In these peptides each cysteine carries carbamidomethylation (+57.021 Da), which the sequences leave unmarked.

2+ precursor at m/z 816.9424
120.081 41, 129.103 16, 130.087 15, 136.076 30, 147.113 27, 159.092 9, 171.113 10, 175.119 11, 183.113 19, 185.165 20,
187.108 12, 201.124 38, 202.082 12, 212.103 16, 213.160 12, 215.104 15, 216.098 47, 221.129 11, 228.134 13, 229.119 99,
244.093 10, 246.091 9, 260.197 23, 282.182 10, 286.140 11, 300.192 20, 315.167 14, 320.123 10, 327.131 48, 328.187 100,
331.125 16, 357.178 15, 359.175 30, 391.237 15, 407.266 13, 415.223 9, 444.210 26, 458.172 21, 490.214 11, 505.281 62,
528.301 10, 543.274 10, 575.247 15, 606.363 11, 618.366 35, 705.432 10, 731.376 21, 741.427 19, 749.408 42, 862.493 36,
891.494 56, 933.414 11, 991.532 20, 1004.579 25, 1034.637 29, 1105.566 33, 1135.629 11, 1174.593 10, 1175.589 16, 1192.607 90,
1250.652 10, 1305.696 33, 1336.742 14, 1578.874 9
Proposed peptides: {"LDVLSNELMINMLK": "very high, 99%"}
Theoretical neutral mass: 1631.8627 Da
Matched intensity: 66%
Bonds covered: 12 of 13
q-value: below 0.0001
Neutral mass: 1631.870 Da
Marked peaks:
120.081 41 (?), 129.103 16 (y1-H2O), 130.087 15 (y1-NH3), 136.076 30 (?), 147.113 27 (y1), 159.092 9 (?), 171.113 10 (?), 175.119 11 (?), 183.113 19 (?), 185.165 20 (internal-VL-CO),
187.108 12 (internal-DV-CO), 201.124 38 (a2), 202.082 12 (internal-SN), 212.103 16 (?), 213.160 12 (internal-VL), 215.104 15 (internal-DV), 216.098 47 (internal-NE-CO), 221.129 11 (?), 228.134 13 (internal-IN), 229.119 99 (b2),
244.093 10 (internal-NE), 246.091 9 (internal-NM), 260.197 23 (y2), 282.182 10 (?), 286.140 11 (?), 300.192 20 (a3), 315.167 14 (internal-LSN), 320.123 10 (?), 327.131 48 (?), 328.187 100 (b3),
331.125 16 (internal-SNE), 357.178 15 (internal-NEL), 359.175 30 (internal-MIN), 391.237 15 (y3), 407.266 13 (?), 415.223 9 (internal-DVLS), 444.210 26 (internal-LSNE), 458.172 21 (?), 490.214 11 (internal-MINM), 505.281 62 (y4),
528.301 10 (b5), 543.274 10 (?), 575.247 15 (?), 606.363 11 (?), 618.366 35 (y5), 705.432 10 (?), 731.376 21 (?), 741.427 19 (?), 749.408 42 (y6), 862.493 36 (y7),
891.494 56 (?), 933.414 11 (?), 991.532 20 (y8), 1004.579 25 (?), 1034.637 29 (?), 1105.566 33 (y9), 1135.629 11 (?), 1174.593 10 (y10-H2O), 1175.589 16 (y10-NH3), 1192.607 90 (y10),
1250.652 10 (?), 1305.696 33 (y11), 1336.742 14 (?), 1578.874 9 (?)
Another precursor seems to contribute: ATPNDMIGEVAQFIK [z=2] - y3 407.266, y5 606.363, y6 705.432, y8 891.494, y9 1004.579, y11 1250.652

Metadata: Cleavage enzyme: trypsin. The fragmentation method was HCD.